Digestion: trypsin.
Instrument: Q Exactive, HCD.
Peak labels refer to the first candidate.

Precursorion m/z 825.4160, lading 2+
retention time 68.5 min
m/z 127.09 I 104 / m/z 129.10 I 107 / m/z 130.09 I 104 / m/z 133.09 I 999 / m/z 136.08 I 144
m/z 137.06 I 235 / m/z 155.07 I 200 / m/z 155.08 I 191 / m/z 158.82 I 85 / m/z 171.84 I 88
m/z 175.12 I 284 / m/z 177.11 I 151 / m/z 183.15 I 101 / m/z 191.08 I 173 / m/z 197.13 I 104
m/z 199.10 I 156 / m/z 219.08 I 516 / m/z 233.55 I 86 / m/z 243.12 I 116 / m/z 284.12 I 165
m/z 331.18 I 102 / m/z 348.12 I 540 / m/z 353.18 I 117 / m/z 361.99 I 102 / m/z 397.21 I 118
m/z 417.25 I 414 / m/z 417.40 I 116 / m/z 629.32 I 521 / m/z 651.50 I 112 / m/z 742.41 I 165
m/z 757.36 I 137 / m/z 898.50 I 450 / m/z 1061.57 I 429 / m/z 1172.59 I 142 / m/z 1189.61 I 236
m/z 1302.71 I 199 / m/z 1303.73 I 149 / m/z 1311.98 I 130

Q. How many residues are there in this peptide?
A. Its length is 14 residues.

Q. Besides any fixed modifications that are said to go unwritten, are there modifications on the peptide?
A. Yes, it is modified: oxidation on M1.

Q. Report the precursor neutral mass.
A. 1648.817 Da; that is (m/z − 1.00728) times 2.

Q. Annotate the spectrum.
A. y1 +R at 175.12, y3 +LE at 417.25, y5 +PD at 629.32, y6 +I at 742.41, y8 +GV at 898.50, y9 +Y at 1061.57, y10 +Q at 1189.61, y11 +L at 1302.71, b2 +M[Oxidation]A at 219.08, b3 +E at 348.12, y10-NH3 at 1172.59, b2-CH4SO at 155.08, b3-CH4SO at 284.12, b4-CH4SO at 397.21, a2 at 191.08, Y immonium at 136.08

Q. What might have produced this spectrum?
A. M[Oxidation]AELQYGVIPDLER
Estimated probability: 99%
Could also be: none

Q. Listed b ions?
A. b2 and b3.

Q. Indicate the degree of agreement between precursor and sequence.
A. The calculated m/z comes out at 825.4138, for an error of +2.7 ppm.

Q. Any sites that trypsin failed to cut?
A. Missed sites: 0.

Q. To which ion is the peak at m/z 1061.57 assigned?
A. m/z 1061.57 represents y9, namely the last 9 residues (YGVIPDLER), charge 1+.